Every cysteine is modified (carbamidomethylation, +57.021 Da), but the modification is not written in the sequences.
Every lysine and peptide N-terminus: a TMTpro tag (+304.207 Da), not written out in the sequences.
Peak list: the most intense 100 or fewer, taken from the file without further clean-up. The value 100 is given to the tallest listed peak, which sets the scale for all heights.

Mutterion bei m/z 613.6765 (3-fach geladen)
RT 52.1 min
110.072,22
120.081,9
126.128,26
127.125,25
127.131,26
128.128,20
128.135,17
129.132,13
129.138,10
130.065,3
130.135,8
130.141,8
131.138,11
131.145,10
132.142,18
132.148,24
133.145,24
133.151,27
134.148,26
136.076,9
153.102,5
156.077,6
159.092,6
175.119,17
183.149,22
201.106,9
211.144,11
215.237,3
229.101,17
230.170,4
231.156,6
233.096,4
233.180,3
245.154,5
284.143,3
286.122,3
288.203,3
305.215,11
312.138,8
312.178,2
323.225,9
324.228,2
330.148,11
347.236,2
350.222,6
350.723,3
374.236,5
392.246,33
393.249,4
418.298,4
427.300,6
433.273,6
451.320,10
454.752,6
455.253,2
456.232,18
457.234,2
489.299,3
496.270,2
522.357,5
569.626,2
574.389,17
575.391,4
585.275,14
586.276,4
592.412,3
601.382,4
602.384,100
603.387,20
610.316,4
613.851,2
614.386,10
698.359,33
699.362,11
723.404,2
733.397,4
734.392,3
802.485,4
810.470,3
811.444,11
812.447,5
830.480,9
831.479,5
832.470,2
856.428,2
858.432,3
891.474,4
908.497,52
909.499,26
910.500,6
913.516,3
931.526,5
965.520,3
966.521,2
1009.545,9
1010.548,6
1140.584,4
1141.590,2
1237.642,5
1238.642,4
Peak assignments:
m/z 110.072: immonium H
m/z 126.128: tag reporter
m/z 127.125: tag reporter
m/z 127.131: tag reporter
m/z 128.128: tag reporter
m/z 128.135: tag reporter
m/z 129.132: tag reporter
m/z 129.138: tag reporter
m/z 130.135: tag reporter
m/z 130.141: tag reporter
m/z 131.138: tag reporter
m/z 131.145: tag reporter
m/z 132.142: tag reporter
m/z 132.148: tag reporter
m/z 133.145: tag reporter
m/z 133.151: tag reporter
m/z 134.148: tag reporter
m/z 175.119: y1
m/z 183.149: int. PL-CO
m/z 201.106: int. PM-CO
m/z 211.144: int. PL
m/z 229.101: int. PM
m/z 233.096: int. MT
m/z 305.215: whole tag
m/z 312.138: int. PMT-H2O
m/z 312.178: y2
m/z 324.228: int. PIL
m/z 330.148: int. PMT
m/z 392.246: b1
m/z 393.249: b1+i
m/z 454.752: y8^2
m/z 455.253: y8^2+i
m/z 456.232: y4
m/z 457.234: y4+i
m/z 489.299: b2
m/z 496.270: y9-H2O^2
m/z 574.389: a3
m/z 575.391: a3+i
m/z 585.275: y5
m/z 586.276: y5+i
m/z 602.384: b3
m/z 603.387: b3+i
m/z 610.316: y11-H2O^2
m/z 698.359: y6
m/z 699.362: y6+i
m/z 802.485: a5
m/z 811.444: y7
m/z 812.447: y7+i
m/z 830.480: b5
m/z 831.479: b5+i
m/z 891.474: y8-NH3
m/z 908.497: y8
m/z 909.499: y8+i
m/z 910.500: y8+2i
m/z 913.516: b6-H2O
m/z 931.526: b6
m/z 1009.545: y9
m/z 1010.548: y9+i
m/z 1140.584: y10
m/z 1141.590: y10+i
m/z 1237.642: y11
m/z 1238.642: y11+i
Suggested sequence: SPLPMTPILEGSHR
How sure: confident, 99%
Mods: only the fixed ones
Formula: C75[13C]7H136N20[15N]2O23S
Calculated monoisotopic mass: 1838.0045 Da
Error: +1.7 ppm
Backbone bonds with an ion: 12 of 13
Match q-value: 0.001
Protein's organism: Homo sapiens
Measured neutral mass: 1838.008 Da

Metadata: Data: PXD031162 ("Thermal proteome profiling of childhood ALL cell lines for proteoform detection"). Organism(s): Homo sapiens. The digesting enzyme was trypsin. Spectra were acquired by HCD fragmentation; the instrument was Q Exactive HF.